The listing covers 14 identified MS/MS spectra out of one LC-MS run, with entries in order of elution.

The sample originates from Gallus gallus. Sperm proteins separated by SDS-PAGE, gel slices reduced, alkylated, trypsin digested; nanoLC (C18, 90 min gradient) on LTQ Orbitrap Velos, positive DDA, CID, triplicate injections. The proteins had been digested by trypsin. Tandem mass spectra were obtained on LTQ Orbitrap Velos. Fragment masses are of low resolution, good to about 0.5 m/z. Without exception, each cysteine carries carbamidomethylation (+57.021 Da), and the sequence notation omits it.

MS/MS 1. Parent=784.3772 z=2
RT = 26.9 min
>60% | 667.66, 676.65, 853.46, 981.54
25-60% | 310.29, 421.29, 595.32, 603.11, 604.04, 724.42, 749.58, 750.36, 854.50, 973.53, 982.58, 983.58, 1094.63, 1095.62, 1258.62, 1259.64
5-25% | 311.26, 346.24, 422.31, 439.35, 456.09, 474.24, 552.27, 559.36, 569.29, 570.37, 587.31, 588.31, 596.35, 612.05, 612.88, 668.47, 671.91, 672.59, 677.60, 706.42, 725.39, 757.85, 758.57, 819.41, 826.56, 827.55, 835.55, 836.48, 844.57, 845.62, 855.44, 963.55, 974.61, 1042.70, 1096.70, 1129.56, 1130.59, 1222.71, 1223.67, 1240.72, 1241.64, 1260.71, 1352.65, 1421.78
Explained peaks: 310.29 = y2 | 439.35 = y3 | 595.32 = y5 | 724.42 = y6 | 853.46 = y7 | 981.54 = y8 | 1094.63 = y9 | 1222.71 = y10 | 612.05 = y10++ | 676.65 = y11++ | 346.24 = b3 | 474.24 = b4 | 587.31 = b5 | 844.57 = b7 | 973.53 = b8 | 1129.56 = b10 | 1258.62 = b11 | 1421.78 = b12 | 421.29 = y3-H2O | 706.42 = y6-H2O | 963.55 = y8-H2O | 569.29 = b5-H2O | 559.36 = a5 | 422.31 = y3-H2O M+1 | 596.35 = y5 M+1 | 725.39 = y6 M+1 | 845.62 = b7 M+1 | 854.50 = y7 M+1 | 974.61 = b8 M+1 | 982.58 = y8 M+1 | 1130.59 = b10 M+1 | 1259.64 = b11 M+1
Proposed sequence: SEEQLKEEGVEYK (confident)
Precursor error: -0.9 ppm

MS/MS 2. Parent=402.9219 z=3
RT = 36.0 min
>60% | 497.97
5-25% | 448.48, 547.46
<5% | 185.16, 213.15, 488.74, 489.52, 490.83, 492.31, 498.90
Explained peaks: 448.48 = y8++ | 497.97 = y9++ | 547.46 = y10++ | 213.15 = b2 | 185.16 = a2
Proposed sequence: LVVPAEKVVPR (fairly confident)
Precursor error: -4.7 ppm

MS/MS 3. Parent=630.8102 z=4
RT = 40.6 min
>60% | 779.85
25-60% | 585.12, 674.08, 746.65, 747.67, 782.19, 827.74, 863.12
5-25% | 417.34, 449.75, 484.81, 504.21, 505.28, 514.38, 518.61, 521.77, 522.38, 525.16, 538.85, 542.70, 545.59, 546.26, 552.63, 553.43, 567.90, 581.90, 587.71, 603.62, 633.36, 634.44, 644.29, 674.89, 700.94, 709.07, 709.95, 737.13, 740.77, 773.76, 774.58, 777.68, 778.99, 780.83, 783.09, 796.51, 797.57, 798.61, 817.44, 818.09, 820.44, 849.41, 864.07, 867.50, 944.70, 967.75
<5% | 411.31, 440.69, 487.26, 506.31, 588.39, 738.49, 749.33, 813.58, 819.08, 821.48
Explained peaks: 417.34 = y3 | 546.26 = y4 | 633.36 = y5 | 796.51 = y6 | 867.50 = y7 | 514.38 = y8++ | 644.29 = y10++ | 709.07 = y11++ | 777.68 = y12++ | 567.90 = y13+++ | 746.65 = y17+++ | 779.85 = y18+++ | 820.44 = b7 | 674.08 = b11++ | 827.74 = b13++ | 863.12 = b14++ | 944.70 = b15++ | 849.41 = y7-H2O | 797.57 = y6 M+1 | 821.48 = b7 M+1
Proposed sequence: AIVHRNEFHEIFCAYSENRK (confident)
Precursor error: -0.4 ppm

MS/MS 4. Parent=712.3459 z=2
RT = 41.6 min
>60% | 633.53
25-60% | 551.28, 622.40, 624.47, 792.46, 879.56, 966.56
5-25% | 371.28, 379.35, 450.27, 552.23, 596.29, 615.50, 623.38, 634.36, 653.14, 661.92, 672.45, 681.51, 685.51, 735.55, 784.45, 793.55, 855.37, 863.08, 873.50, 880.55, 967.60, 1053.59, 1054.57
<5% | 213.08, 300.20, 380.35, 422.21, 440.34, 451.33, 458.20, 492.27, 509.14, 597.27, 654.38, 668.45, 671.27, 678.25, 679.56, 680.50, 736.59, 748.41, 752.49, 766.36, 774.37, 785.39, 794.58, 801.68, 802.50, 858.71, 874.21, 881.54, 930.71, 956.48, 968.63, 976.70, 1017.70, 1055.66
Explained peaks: 379.35 = y3 | 450.27 = y4 | 551.28 = y5 | 622.40 = y6 | 735.55 = y7 | 792.46 = y8 | 879.56 = y9 | 966.56 = y10 | 1053.59 = y11 | 633.53 = y13++ | 661.92 = y14++ | 371.28 = b4 | 458.20 = b5 | 873.50 = b10 | 624.47 = y13-H2O++ | 671.27 = b8-H2O | 784.45 = b9-H2O | 855.37 = b10-H2O | 956.48 = b11-H2O | 380.35 = y3 M+1 | 451.33 = y4 M+1 | 552.23 = y5 M+1 | 623.38 = y6 M+1 | 736.59 = y7 M+1 | 785.39 = b9-H2O M+1 | 793.55 = y8 M+1 | 880.55 = y9 M+1 | 967.60 = y10 M+1 | 1054.57 = y11 M+1
Proposed sequence: TGPDSSSGLATAGFR (confident)
Precursor error: +2.3 ppm

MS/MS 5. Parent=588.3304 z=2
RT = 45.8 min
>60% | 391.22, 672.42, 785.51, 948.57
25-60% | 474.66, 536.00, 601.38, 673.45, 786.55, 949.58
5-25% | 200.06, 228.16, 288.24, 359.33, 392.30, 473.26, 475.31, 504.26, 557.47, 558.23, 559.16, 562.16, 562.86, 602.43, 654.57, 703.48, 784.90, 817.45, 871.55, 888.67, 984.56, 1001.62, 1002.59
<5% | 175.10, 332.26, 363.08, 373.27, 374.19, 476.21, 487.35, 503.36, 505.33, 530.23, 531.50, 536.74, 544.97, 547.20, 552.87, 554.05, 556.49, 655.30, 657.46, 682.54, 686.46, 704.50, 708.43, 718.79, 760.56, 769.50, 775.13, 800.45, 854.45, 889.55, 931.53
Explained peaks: 175.10 = y1 | 288.24 = y2 | 359.33 = y3 | 473.26 = y4 | 601.38 = y5 | 672.42 = y6 | 785.51 = y7 | 948.57 = y8 | 474.66 = y8++ | 228.16 = b2 | 391.22 = b3 | 504.26 = b4 | 703.48 = b6 | 817.45 = b7 | 1001.62 = b9 | 655.30 = y6-NH3 | 931.53 = y8-NH3 | 373.27 = b3-H2O | 374.19 = b3-NH3 | 487.35 = b4-NH3 | 558.23 = b5-NH3 | 686.46 = b6-NH3 | 800.45 = b7-NH3 | 871.55 = b8-NH3 | 984.56 = b9-NH3 | 200.06 = a2 | 392.30 = b3 M+1 | 505.33 = b4 M+1 | 559.16 = b5-NH3 M+1 | 602.43 = y5 M+1 | 673.45 = y6 M+1 | 704.50 = b6 M+1 | 786.55 = y7 M+1 | 949.58 = y8 M+1 | 1002.59 = b9 M+1
Proposed sequence: NLYLAQNAIR (confident)
Precursor error: +0.3 ppm

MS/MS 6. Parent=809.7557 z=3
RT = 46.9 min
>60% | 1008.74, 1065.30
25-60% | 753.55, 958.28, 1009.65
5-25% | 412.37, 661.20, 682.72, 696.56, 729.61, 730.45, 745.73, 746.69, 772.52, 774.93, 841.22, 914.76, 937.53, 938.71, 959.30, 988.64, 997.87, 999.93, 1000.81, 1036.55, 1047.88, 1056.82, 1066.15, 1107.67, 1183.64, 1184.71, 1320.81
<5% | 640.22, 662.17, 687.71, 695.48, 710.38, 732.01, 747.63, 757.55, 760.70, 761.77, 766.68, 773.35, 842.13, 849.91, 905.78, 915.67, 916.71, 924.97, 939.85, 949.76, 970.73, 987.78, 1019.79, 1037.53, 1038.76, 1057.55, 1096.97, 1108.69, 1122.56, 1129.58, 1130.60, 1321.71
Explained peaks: 695.48 = y6 | 937.53 = y8 | 1036.55 = y9 | 1183.64 = y10 | 1320.81 = y11 | 661.20 = y11++ | 849.91 = y14++ | 958.28 = y16++ | 1008.74 = y17++ | 1065.30 = y18++ | 772.52 = y20+++ | 412.37 = b4 | 970.73 = b9 | 1107.67 = b10 | 696.56 = b12++ | 729.61 = y12++ or b7 | 999.93 = y17-NH3++ or y17-H2O++ | 938.71 = y8 M+1 | 1037.53 = y9 M+1 | 1108.69 = b10 M+1 | 1184.71 = y10 M+1 | 1321.71 = y11 M+1
Proposed sequence: IGKITSEQLHHFVQNNFTSAR (confident)
Precursor error: -0.1 ppm

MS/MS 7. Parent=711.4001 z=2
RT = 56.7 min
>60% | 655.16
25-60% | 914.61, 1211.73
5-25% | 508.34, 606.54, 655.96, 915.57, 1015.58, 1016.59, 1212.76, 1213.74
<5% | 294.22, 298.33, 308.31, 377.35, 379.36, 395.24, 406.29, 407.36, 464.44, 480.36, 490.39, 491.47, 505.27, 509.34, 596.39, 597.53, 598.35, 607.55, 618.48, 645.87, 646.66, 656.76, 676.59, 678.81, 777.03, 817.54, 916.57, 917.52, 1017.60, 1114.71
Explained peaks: 505.27 = y4 | 914.61 = y8 | 1015.58 = y9 | 1211.73 = y11 | 606.54 = y11++ | 655.16 = y12++ | 407.36 = b4 | 508.34 = b5 | 676.59 = b7 | 597.53 = y11-H2O++ | 645.87 = y12-H2O++ | 490.39 = b5-H2O | 491.47 = b5-H2O M+1 | 509.34 = b5 M+1 | 915.57 = y8 M+1 | 1212.76 = y11 M+1
Proposed sequence: LPPVTPAQIVCAR (confident)
Precursor error: -0.3 ppm

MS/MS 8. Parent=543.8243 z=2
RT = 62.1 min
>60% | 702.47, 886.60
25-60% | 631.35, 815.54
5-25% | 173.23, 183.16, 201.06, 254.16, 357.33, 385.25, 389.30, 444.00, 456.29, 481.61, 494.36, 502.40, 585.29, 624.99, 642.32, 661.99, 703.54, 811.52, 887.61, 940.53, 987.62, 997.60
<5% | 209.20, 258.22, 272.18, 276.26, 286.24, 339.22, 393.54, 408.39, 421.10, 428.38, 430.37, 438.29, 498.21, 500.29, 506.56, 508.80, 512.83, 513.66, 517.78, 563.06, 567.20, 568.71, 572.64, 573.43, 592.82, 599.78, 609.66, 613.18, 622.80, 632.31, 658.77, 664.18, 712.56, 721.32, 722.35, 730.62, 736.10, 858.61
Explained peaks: 276.26 = y2 | 389.30 = y3 | 502.40 = y4 | 631.35 = y5 | 702.47 = y6 | 815.54 = y7 | 886.60 = y8 | 987.62 = y9 | 494.36 = y9++ | 201.06 = b2 | 272.18 = b3 | 385.25 = b4 | 456.29 = b5 | 585.29 = b6 | 811.52 = b8 | 940.53 = b9 | 258.22 = y2-H2O | 183.16 = b2-H2O | 254.16 = b3-H2O | 438.29 = b5-H2O | 173.23 = a2 | 357.33 = a4 | 632.31 = y5 M+1 | 703.54 = y6 M+1 | 887.61 = y8 M+1
Proposed sequence: VTALAEILEK (confident)
Precursor error: +0.8 ppm

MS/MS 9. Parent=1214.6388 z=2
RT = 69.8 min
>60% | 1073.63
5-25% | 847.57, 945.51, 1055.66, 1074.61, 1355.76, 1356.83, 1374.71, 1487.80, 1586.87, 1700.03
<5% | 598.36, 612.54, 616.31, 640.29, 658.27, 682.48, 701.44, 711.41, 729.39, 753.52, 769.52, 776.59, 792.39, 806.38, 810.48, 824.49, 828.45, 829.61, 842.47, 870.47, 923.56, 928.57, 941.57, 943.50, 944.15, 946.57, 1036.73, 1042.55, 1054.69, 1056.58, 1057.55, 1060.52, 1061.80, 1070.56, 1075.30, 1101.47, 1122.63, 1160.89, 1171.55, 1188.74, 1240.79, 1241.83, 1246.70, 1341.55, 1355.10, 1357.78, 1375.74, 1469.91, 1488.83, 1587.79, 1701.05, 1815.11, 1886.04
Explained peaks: 847.57 = y8 | 1073.63 = y10 | 1188.74 = y11 | 1374.71 = y12 | 1487.80 = y13 | 1586.87 = y14 | 1700.03 = y15 | 1815.11 = y16 | 1122.63 = y21++ | 729.39 = b8 | 842.47 = b9 | 941.57 = b10 | 1054.69 = b11 | 1355.76 = b13 | 1055.66 = y10-H2O | 1171.55 = y11-NH3 | 824.49 = b9-H2O | 923.56 = b10-H2O | 1074.61 = y10 M+1 | 1375.74 = y12 M+1 | 1488.83 = y13 M+1 | 1587.79 = y14 M+1 | 1701.05 = y15 M+1
Proposed sequence: IAVGSDADIVIWDPEATRTISAK (confident)
Precursor error: -0.6 ppm

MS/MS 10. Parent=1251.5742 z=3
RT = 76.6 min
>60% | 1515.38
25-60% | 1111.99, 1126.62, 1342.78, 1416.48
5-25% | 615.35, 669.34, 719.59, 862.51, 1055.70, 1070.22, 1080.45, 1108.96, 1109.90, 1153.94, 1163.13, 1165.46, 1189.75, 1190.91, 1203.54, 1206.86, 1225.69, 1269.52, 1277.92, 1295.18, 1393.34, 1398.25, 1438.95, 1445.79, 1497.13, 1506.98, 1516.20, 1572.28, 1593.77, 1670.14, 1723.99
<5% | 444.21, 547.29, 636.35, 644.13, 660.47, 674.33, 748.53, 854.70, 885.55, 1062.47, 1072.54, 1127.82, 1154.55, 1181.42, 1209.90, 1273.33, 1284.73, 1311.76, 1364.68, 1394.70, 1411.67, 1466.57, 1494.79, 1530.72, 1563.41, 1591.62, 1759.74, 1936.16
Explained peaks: 1055.70 = y8 | 1126.62 = y9 | 1225.69 = y10 | 719.59 = y12++ | 1723.99 = y15 | 862.51 = y15++ | 1111.99 = y20++ | 1416.48 = y25++ | 1515.38 = y27++ | 1530.72 = b13 | 1072.54 = b19++ | 1936.16 = y17-H2O | 1153.94 = y21-H2O++ | 1411.67 = b12-H2O | 1342.78 = b11 or y24++
Proposed sequence: STM[Oxidation]QM[Oxidation]LPTFICSTPDGTENGDVLVAELCQNHVR (fairly confident)
Precursor error: +1.5 ppm

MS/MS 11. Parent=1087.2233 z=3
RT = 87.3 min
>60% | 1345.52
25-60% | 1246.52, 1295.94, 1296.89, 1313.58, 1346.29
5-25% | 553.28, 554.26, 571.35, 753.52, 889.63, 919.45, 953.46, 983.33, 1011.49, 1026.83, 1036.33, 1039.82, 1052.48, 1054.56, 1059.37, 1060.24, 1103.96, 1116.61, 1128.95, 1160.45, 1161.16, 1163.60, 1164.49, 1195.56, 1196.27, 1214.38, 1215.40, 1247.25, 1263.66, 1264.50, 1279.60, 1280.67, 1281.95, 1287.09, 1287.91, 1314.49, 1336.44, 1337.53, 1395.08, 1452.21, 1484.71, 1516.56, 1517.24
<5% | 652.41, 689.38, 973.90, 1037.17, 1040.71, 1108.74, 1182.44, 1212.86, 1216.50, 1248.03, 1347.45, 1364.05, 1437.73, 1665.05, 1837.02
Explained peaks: 753.52 = y6 | 953.46 = y8 | 1116.61 = y9 | 1279.60 = y10 | 1837.02 = y16 | 983.33 = y17++ | 1039.82 = y18++ | 1103.96 = y20++ | 1160.45 = y21++ | 1195.56 = y22++ | 1246.52 = y23++ | 1345.52 = y25++ | 1395.08 = y26++ | 1452.21 = y27++ | 1516.56 = y28++ | 1011.49 = y28+++ | 571.35 = b5 | 1054.56 = b10 | 553.28 = b5-H2O | 1108.74 = b11-NH3 | 1164.49 = b12-H2O | 889.63 = b18-H2O++ | 1295.94 = y24++ or b13 | 1280.67 = y10 M+1
Proposed sequence: EVENVVVTALAGLKGDLSGKYYSLTNM[Oxidation]SER (confident)
Precursor error: +1.2 ppm

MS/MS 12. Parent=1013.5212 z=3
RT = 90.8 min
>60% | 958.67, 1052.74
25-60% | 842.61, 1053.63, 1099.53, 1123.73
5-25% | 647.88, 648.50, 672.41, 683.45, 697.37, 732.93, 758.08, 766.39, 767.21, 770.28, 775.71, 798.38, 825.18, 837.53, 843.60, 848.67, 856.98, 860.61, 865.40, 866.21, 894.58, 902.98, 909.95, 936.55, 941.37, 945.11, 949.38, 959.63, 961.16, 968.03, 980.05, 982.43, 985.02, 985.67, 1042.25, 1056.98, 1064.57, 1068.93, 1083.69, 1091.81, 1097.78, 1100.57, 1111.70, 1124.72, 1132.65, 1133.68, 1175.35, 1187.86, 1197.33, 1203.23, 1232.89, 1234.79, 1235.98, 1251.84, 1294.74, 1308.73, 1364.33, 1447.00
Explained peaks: 842.61 = y8 | 1052.74 = y10 | 1123.73 = y11 | 1251.84 = y12 | 1308.73 = y13 | 865.40 = b7 | 1294.74 = b10 | 647.88 = b10++ | 697.37 = b11++ | 894.58 = b15++ | 958.67 = b16++ | 1197.33 = b21++ | 1234.79 = y12-NH3 | 856.98 = b14-H2O++ | 985.02 = b17-H2O++ | 843.60 = y8 M+1 | 1053.63 = y10 M+1 | 1124.72 = y11 M+1
Proposed sequence: DFADRFLHEYVSSYGQAPLPVLLGSTR (fairly confident)
Precursor error: +3.9 ppm

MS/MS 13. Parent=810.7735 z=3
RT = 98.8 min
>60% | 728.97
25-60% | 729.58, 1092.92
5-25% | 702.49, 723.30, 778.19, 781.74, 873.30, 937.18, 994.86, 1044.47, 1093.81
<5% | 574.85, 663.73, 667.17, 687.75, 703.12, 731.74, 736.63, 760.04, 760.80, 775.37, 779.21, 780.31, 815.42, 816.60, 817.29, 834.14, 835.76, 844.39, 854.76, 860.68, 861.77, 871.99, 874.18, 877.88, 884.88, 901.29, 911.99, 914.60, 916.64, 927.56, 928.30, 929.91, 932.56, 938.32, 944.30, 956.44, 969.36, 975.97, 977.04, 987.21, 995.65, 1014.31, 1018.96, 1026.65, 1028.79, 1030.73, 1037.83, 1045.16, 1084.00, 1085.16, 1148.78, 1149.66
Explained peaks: 873.30 = y17++ | 937.18 = y18++ | 994.86 = y19++ | 1092.92 = y21++ | 728.97 = y21+++ | 778.19 = y22+++
Proposed sequence: VFPVDKLLDAAIGCAEKIAANSK (confident)
Precursor error: -0.1 ppm

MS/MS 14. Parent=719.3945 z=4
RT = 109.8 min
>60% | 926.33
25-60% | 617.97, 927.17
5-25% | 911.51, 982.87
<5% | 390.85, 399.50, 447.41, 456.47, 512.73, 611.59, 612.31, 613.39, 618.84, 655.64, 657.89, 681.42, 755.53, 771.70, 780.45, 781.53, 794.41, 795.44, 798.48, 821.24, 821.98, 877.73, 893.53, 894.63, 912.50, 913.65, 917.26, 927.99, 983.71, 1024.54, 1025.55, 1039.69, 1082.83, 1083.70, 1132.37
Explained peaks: 821.24 = y14++ | 877.73 = y15++ | 926.33 = y16++ | 1082.83 = y19++ | 612.31 = b6 | 911.51 = b9 | 456.47 = b9++ | 1024.54 = b10 | 512.73 = b10++ | 780.45 = b8-H2O | 617.97 = b12++ or y16+++ | 781.53 = b8-H2O M+1 | 912.50 = b9 M+1 | 1025.55 = b10 M+1
Proposed sequence: NHFGGVVSLIPIVLDGVKEWLSHTEK (fairly confident)
Precursor error: +1.7 ppm